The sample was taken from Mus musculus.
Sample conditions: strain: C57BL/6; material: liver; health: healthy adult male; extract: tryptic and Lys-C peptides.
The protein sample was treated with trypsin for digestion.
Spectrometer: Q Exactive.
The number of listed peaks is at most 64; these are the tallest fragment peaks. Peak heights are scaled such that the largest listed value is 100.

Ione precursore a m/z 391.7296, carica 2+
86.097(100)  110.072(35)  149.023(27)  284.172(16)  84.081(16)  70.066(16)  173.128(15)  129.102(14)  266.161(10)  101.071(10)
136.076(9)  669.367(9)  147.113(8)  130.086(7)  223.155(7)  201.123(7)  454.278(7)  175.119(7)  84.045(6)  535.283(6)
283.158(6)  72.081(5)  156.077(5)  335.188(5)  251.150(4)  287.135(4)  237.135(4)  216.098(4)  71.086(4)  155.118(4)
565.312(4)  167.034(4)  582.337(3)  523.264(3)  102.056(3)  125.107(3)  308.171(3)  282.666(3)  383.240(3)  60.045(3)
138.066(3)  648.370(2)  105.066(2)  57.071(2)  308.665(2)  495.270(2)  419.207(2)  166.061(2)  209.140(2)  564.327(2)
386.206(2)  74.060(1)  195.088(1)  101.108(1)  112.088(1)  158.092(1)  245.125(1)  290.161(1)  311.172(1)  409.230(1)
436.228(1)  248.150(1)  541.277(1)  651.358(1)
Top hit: LSQAVHK (prob. 99%)
Mods: none
Monoisotopic mass: 781.4446 Da
Cleavages seen: 6 of 6
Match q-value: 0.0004
Annotation: 60.045 -> immonium S; 72.081 -> immonium V; 84.045 -> immonium Q-NH3; 84.081 -> immonium K-NH3; 86.097 -> immonium L/I; 101.071 -> immonium Q; 101.108 -> immonium K; 110.072 -> immonium H; 129.102 -> y1-H2O+; 130.086 -> y1-NH3+; 147.113 -> y1+; 173.128 -> a2+; 201.123 -> b2+; 209.140 -> internal VH-CO; 216.098 -> internal SQ; 237.135 -> internal VH; 266.161 -> y2-H2O+; 283.158 -> y5-NH3++; 284.172 -> y2+; 287.135 -> internal SQA; 308.171 -> internal AVH; 311.172 -> b3-H2O+; 335.188 -> y6++; 383.240 -> y3+; 386.206 -> internal SQAV; 436.228 -> internal QAVH; 454.278 -> y4+; 565.312 -> y5-NH3+; 582.337 -> y5+; 651.358 -> y6-H2O+; 669.367 -> y6+